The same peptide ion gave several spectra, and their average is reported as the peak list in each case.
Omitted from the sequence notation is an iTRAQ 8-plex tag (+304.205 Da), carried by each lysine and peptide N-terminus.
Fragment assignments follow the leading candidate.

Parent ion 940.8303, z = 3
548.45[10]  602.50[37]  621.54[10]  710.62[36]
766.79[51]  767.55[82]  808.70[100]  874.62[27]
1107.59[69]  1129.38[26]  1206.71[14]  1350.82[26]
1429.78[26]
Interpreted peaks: 874.62: b6, 602.50: b9²⁺ +DDV, 1350.82: b10 +F, 548.45: y2-H2O, 710.62: b11-H2O²⁺, 766.79: b12-H2O²⁺
Hits:
  EAQAVADDVFSLFISEEVDK (60%)
  anything else (40%)

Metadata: Sample: Arabidopsis thaliana. Which fragmentation method? CID. Fragment m/z values are accurate only to about 0.5.